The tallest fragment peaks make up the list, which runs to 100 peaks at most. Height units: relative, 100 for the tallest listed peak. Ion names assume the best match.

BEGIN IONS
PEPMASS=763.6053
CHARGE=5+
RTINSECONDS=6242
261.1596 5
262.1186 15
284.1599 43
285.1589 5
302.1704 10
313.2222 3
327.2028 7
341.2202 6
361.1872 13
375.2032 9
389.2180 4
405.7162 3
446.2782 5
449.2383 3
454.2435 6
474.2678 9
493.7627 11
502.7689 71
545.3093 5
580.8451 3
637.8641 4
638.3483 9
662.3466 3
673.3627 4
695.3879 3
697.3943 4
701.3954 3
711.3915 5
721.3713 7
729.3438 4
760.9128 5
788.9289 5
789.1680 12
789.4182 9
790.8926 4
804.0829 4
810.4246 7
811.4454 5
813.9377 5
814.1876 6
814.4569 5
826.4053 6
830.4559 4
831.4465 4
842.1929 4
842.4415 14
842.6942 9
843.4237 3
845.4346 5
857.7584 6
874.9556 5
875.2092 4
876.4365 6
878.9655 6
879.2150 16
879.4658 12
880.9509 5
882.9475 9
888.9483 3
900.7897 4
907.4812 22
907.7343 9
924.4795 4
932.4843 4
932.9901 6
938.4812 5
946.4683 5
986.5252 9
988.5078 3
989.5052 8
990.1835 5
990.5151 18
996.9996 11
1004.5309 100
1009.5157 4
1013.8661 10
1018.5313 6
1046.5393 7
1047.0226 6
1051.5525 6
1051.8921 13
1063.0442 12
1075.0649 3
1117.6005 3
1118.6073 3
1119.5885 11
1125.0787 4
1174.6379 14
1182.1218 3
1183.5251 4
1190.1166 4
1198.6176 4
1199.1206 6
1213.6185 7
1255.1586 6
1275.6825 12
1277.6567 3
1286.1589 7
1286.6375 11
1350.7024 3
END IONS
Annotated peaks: LF internal at 261.1596; FN internal at 262.1186; b(3)-H2O at 284.1599; b(3) at 302.1704; NVI internal at 327.2028; VIAG internal at 341.2202; FNV internal at 361.1872; LFN internal at 375.2032; y(6)++ at 405.7162; b(4) at 449.2383; y(7)++ at 454.2435; LFNV internal at 474.2678; y(8)-H2O++ at 493.7627; y(8)++ at 502.7689; y(11)++ at 638.3483; b(6) at 662.3466; y(5) at 673.3627; PPHELF internal at 721.3713; y(6) at 810.4246; y(15)++ at 845.4346; y(24)+++ at 857.7584; y(16)++ at 880.9509; y(7) at 907.4812; y(17)++ at 946.4683; y(8)-H2O at 986.5252; y(28)+++ at 990.1835; y(18)++ at 996.9996; y(8) at 1004.5309; y(29)+++ at 1013.8661; y(19)++ at 1046.5393; y(30)+++ at 1051.5525; y(30)+++ M+1 at 1051.8921; y(9) at 1117.6005; y(9) M+1 at 1118.6073; y(10) at 1174.6379; b(24)++ at 1213.6185; y(11) at 1275.6825
Peptide call: STLFNVIAGVLKPTSGHVTMAGEDITGLPPHELFHK (confidence 99%)
Mods: none; Chemical formula: C173H273N45O50S; Calculated monoisotopic mass: 3812.9924 Da; Backbone bonds with an ion: 19 of 35; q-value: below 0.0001; Species: Paracoccus denitrificans

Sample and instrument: The sample material stems from Paracoccus denitrificans SD1. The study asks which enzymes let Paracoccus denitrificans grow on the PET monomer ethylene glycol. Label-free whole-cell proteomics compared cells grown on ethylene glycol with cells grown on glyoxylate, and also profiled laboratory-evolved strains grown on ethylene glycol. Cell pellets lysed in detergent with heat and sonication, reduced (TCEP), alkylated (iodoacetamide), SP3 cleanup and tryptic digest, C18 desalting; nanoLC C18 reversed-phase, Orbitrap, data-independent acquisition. Sample details: material: cells. Cleaved with trypsin. Acquired on Orbitrap Exploris 480 with HCD.